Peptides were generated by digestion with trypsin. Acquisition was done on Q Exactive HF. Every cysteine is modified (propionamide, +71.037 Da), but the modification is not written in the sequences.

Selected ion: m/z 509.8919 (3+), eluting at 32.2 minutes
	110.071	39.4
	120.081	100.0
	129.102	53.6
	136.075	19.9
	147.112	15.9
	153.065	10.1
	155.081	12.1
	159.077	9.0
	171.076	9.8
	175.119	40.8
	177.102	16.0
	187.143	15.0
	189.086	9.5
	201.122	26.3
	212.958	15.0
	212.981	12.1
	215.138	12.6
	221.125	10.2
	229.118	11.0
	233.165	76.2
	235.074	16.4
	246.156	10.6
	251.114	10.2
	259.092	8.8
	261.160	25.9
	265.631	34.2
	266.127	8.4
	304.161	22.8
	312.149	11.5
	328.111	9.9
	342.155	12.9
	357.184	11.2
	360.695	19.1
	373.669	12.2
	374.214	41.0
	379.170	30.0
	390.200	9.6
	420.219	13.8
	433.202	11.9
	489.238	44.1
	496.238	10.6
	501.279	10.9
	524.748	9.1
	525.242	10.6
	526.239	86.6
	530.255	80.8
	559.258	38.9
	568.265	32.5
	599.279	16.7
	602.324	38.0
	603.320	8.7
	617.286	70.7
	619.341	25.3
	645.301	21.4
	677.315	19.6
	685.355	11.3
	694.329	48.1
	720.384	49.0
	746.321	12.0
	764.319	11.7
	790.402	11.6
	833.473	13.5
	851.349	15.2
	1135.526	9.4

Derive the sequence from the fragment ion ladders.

A precursor at m/z 509.8919 with charge 3+ means a neutral mass of 1526.654 Da.

With water plus a proton (19.018) as the starting point, the y ladder from the C-terminus reads:
y1 175.119: +156.101 = R
y2 304.161: +129.042 = E
y3 433.202: +129.041 = E
y4 530.255: +97.053 = P
y5 617.286: +87.031 = S
y6 764.319: +147.033 = M(+15.99)
y7 851.349: +87.030 = S
MH+ - last y ion: 676.31 = a stretch of undetermined residues

Start at 1.007 (a proton) and follow the b series from the N-terminus:
b2 261.160: +260.153 = a mass that would fit F + L/I
b3 390.200: +129.040 = E
b 677.315: +287.115 = a mass that would fit C(+71.04) + L/I, or T + W

Together the steps give [gap 260.153]E[gap 287.115]SM[Oxidation]SPEER, with each open stretch written as its mass.

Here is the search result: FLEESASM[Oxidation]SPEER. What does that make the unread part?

Gap 260.153 -> FL (260.152)
Gap 287.115 -> ESA (287.112)
Its calculated mass is 1526.656 Da, and the precursor gives 1526.654.

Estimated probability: 99%
Peak identities: 175.119 (y1+), 304.161 (y2+), 433.202 (y3+), 530.255 (y4+), 265.631 (y4++), 617.286 (y5+), 764.319 (y6+), 851.349 (y7+), 261.160 (b2+), 390.200 (b3+), 677.315 (b6+), 599.279 (y5-H2O+), 746.321 (b7-H2O+), 233.165 (a2+), 120.081 (F immonium)
Probably co-isolated: GFHQLHGVDGSPGM[Oxidation]LDQAR (4+, m/z 510.24): 246.156 (y2+), 342.155 (b3+), 374.214 (y3+), 489.238 (y4+), 602.324 (y5+), 1135.526 (b11+)